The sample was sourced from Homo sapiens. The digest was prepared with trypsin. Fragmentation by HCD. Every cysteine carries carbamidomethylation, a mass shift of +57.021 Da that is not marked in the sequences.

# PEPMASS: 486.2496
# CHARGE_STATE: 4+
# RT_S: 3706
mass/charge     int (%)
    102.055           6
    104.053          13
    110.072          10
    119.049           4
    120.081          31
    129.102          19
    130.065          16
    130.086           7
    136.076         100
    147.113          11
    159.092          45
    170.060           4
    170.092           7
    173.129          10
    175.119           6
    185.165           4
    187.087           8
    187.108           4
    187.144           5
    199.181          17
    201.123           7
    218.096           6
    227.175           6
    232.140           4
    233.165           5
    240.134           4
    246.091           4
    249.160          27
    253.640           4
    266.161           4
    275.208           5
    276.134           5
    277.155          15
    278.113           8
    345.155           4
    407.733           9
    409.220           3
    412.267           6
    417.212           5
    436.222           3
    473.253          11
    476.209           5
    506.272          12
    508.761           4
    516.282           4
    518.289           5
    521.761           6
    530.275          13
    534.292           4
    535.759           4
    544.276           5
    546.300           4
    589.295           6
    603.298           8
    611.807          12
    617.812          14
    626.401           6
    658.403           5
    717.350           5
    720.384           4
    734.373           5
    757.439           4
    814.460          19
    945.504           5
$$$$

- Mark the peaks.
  {"y1": 147.113, "y2": 275.208, "y3": 412.267, "y5": 626.401, "y6": 757.439, "y7": 814.460, "y7²⁺": 407.733, "y8": 945.504, "y8²⁺": 473.253, "y9²⁺": 530.275, "y10²⁺": 611.807, "y14⁴⁺": 417.212, "b2": 277.155, "b5": 534.292, "y1-H2O": 129.102, "y1-NH3": 130.086, "y9-NH3²⁺": 521.761, "y10-NH3²⁺": 603.298, "b5-H2O": 516.282, "a2": 249.160, "VS internal": 187.108, "NM-CO internal": 218.096, "NM internal": 246.091, "HK internal": 266.161, "YN internal": 278.113, "SAW internal": 345.155, "imm(M)": 104.053, "imm(H)": 110.072, "imm(Y)": 136.076, "imm(W)": 159.092}

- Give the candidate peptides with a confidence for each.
  YIVSAWYNMGMTLHKK [0.99]